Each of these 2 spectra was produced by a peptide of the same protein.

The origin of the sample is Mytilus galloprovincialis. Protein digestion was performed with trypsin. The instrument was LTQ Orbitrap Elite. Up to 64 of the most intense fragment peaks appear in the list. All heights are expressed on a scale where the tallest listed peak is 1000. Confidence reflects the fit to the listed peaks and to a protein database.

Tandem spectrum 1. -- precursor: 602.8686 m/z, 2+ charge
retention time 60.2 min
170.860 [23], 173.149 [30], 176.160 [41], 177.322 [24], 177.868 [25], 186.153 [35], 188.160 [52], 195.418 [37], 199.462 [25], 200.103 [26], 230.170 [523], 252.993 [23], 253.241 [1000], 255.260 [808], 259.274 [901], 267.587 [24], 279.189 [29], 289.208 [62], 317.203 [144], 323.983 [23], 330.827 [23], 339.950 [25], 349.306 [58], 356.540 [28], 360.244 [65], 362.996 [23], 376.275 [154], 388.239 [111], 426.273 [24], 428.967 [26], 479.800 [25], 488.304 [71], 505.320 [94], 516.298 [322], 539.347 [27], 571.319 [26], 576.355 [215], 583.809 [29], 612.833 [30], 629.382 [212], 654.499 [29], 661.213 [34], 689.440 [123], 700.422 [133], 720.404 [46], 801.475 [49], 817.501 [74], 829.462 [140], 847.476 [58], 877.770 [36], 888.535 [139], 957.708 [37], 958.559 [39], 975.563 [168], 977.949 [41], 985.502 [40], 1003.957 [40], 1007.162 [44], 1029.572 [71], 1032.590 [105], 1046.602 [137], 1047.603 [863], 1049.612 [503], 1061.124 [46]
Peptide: [+229.1629]-SAQIAEK[+229.1629]
How sure: almost certain
Other contenders: -
Peak assignments: 230.170 [cleaved tag], 289.208 [a1], 317.203 [b1], 360.244 [a2], 376.275 [y1], 388.239 [b2], 488.304 [a3], 505.320 [y2], 516.298 [b3], 576.355 [y3], 629.382 [b4], 689.440 [y4], 700.422 [b5], 817.501 [y5], 829.462 [b6], 888.535 [y6]

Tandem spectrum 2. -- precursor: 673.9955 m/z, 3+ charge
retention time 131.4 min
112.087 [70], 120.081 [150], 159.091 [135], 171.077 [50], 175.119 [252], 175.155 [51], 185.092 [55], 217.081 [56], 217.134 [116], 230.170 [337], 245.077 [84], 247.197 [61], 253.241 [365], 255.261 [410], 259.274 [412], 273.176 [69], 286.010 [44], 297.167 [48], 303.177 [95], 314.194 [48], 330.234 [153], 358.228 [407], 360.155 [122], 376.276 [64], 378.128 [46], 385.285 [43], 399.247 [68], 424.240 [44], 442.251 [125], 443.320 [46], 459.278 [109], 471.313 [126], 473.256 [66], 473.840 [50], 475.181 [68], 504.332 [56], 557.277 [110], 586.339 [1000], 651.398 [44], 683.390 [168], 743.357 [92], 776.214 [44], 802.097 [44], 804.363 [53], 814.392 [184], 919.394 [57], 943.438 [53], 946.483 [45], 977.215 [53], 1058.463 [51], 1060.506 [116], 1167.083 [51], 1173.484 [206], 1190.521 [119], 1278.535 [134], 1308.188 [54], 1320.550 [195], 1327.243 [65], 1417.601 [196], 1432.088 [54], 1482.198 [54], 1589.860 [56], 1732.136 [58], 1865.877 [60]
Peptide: [+229.1629]-QIDPFDDEAWDQRR
How sure: almost certain
Other contenders: -
Peak assignments: 112.087 [Imm-R-NH3], 120.081 [Imm-F], 159.091 [Imm-W], 175.119 [y1], 217.081 [internal DE-CO], 230.170 [cleaved tag], 245.077 [internal DE], 314.194 [y2-NH3], 330.234 [a1], 358.228 [b1], 360.155 [internal DPF], 378.128 [internal FDD], 442.251 [y3-NH3], 443.320 [a2], 459.278 [y3], 471.313 [b2], 475.181 [internal DPFD], 557.277 [y4-NH3], 586.339 [b3], 683.390 [b4], 743.357 [y5-NH3], 814.392 [y6-NH3], 943.438 [y7-NH3], 1058.463 [y8-NH3], 1060.506 [b7], 1173.484 [y9-NH3], 1190.521 [y9], 1320.550 [y10-NH3], 1417.601 [y11-NH3]

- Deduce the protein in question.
  Meiosis-specific nuclear structural protein 1 (MGAL_10B002829, A0A8B6FQY4).

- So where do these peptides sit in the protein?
  SAQIAEK (136-142), QIDPFDDEAWDQRR (524-537).

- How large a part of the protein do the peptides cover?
  21 of the 537 residues, or 4%.